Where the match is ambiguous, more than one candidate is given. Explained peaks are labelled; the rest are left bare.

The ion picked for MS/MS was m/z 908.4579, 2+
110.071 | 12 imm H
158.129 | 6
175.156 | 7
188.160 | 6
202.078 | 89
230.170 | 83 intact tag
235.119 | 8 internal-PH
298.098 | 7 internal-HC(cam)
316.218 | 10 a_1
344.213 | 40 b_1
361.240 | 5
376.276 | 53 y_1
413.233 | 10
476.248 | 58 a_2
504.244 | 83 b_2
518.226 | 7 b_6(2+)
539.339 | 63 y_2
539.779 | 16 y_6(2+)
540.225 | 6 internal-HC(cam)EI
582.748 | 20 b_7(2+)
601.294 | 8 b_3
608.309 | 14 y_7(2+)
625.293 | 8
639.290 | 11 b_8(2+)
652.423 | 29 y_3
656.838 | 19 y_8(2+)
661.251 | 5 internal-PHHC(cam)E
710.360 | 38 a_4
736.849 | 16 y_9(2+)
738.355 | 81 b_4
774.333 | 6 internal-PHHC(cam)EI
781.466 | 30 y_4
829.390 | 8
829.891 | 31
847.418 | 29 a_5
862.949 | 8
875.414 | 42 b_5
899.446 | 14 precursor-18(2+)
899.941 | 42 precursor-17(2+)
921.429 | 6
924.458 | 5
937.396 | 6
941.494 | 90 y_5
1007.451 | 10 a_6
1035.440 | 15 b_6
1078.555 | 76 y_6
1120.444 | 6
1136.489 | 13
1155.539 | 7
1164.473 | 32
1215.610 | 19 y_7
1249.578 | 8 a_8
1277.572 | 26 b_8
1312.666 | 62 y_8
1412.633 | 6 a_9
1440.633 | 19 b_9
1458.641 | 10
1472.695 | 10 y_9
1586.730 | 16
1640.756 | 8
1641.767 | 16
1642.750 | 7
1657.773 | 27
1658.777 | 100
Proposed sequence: (tmt)-NC(cam)PHHC(cam)EIYK(tmt)
Estimated confidence: high
Close rivals: none found
Chemical formula: C73[13C]8H124N20[15N]2O21S2
Precursor mass error: +2.8 ppm
Explained intensity: 73%
Cleavages seen: 9 of 9
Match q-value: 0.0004
Precursor neutral mass: 1814.901 Da
Specificity: one end was not made by the enzyme

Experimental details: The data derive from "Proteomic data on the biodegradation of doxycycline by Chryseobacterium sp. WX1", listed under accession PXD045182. Biological source: Chryseobacterium sp. P567. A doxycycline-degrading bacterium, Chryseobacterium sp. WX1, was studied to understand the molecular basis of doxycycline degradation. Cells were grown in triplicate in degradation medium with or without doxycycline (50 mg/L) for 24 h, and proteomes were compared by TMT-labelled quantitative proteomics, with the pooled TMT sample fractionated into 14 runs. Experimental condition: strain: WX1; material: cells; time: 24 h; medium: doxycycline degradation medium. The proteins had been digested by trypsin. Mass spectrometer: Orbitrap Exploris 480. Fragmentation method: HCD.